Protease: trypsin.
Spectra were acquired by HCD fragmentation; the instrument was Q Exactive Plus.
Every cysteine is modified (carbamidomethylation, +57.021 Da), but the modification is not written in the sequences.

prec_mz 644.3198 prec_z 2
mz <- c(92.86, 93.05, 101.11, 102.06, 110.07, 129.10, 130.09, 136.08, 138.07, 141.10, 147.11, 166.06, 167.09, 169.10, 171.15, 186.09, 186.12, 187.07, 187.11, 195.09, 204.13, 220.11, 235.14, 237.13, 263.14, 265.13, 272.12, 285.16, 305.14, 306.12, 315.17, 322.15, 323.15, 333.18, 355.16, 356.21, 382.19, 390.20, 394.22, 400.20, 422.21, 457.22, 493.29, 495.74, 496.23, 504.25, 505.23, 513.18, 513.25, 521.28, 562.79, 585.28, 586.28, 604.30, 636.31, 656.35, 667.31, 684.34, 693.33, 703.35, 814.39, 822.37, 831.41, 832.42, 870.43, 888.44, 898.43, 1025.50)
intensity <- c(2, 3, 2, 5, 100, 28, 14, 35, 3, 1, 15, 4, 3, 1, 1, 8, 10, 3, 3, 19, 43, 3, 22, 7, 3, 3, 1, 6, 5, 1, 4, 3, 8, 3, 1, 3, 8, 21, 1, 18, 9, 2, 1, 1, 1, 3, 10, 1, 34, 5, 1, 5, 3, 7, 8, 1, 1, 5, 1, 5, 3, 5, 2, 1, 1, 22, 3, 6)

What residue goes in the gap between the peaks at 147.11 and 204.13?
It works out to 57.02, which fits glycine (G) (residue mass 57.02).

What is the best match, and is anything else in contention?
YVHGQVVDGQ[Deamidated]GK, 99%

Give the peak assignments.
imm. K (101.11), imm. H (110.07), y1-H2O (129.10), y1-NH3 (130.09), imm. Y (136.08), y1 (147.11), int(HG-CO) (167.09), int(GQ) (186.09), y2-H2O (186.12), int(GQ[Deamidated]) (187.07), y2-NH3 (187.11), int(HG) (195.09), y2 (204.13), a2 (235.14), int(VH) (237.13), b2 (263.14), int(VDG) (272.12), int(GQV) (285.16), y3-H2O (315.17), int(HGQ) (323.15), y3 (333.18), b3-H2O (382.19), y4 (390.20), b3 (400.20), int(VHGQ) (422.21), b4 (457.22), y10-H2O²⁺ (504.25), y5 (505.23), y10²⁺ (513.25), y11²⁺ (562.79), b5 (585.28), y6-H2O (586.28), y6 (604.30), a6 (656.35), b6-NH3 (667.31), b6 (684.34), y7 (703.35), y8-NH3 (814.39), y9-H2O (870.43), y9 (888.44), b8 (898.43), y10 (1025.50)

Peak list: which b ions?
b2, b3, b4, b5, b6 and b8.